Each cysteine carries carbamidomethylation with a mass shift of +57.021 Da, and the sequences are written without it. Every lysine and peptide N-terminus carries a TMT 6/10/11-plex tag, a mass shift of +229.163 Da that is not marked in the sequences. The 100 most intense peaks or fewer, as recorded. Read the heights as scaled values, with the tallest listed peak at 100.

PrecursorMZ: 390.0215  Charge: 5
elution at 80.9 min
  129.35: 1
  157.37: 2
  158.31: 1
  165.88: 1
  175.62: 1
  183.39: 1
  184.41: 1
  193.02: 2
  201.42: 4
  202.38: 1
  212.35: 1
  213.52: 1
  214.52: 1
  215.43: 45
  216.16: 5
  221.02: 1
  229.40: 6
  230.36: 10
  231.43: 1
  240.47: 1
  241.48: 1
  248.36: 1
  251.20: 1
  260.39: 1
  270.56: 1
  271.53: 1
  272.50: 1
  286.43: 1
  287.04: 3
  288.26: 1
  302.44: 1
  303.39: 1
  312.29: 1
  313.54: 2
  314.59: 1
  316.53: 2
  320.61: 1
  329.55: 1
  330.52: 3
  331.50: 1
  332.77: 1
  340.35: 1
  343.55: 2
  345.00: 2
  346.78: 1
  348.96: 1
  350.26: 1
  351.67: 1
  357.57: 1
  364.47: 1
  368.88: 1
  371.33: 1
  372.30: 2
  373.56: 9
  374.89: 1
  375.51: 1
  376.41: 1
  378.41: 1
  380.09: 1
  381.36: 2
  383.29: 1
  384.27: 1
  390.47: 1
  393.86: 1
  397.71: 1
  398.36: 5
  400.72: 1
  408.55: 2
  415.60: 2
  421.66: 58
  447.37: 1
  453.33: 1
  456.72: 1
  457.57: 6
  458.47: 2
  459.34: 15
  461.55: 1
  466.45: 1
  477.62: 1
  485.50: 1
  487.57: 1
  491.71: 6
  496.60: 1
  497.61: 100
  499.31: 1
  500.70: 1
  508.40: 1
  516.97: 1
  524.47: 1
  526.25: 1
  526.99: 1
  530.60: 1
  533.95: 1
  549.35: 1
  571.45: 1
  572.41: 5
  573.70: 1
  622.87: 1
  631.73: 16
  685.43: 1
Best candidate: no reliable match

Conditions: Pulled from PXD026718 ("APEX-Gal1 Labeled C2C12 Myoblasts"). Sample source (organism): Mus musculus. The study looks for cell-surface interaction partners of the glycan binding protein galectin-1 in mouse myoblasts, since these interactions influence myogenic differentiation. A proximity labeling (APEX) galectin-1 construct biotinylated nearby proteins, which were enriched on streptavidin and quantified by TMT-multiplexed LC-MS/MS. The sample: strain: C2C12; material: myoblast cells; treatment: APEX-galectin-1 proximity labeling; extract: streptavidin enrichment of biotinylated proteins. Digestion protease: trypsin. Spectra were acquired by CID fragmentation; the instrument was Orbitrap Fusion. Fragment tolerance: 0.5 m/z.